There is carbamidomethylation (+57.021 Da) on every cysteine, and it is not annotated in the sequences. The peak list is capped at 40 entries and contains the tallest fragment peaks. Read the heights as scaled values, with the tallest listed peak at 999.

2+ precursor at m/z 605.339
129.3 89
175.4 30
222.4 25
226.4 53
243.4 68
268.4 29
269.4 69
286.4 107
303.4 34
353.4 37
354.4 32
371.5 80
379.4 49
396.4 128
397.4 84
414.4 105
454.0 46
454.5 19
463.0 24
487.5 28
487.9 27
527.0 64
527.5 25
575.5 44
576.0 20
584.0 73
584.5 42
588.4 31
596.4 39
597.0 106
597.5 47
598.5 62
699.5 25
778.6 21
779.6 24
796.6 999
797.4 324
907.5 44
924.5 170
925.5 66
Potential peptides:
1. (+43.01)-NKQPTPVNIR	very likely, 85%
Modified residues: carbamylation on the N-terminus | Calculated monoisotopic mass: 1208.6626 Da | Bond coverage: 6 of 9 | Protein: Chromatin target of PRMT1 protein (CHTOP, Q9Y3Y2) | Residues: 29-38 | Order not shown by the fragments: P6-I9
Marked peaks: y1 (175.4), b2-H2O (268.4), b2-NH3 (269.4), b2 (286.4), b3-H2O (396.4), b3 (414.4), y8²⁺ (463.0), y9²⁺ (527.0), a5 (584.5), precursor-H2O²⁺ (596.4), y5 (598.5), y6 (699.5), y7-H2O (778.6), y7-NH3 (779.6), y7 (796.6), y7+i (797.4), y8-NH3 (907.5), y8 (924.5), y8+i (925.5)

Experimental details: Source organism: Homo sapiens. The protein sample was treated with trypsin for digestion. The spectra come from Orbitrap Fusion Lumos, and fragmentation was by HCD. The fragment scans are low resolution (about ±0.5 m/z).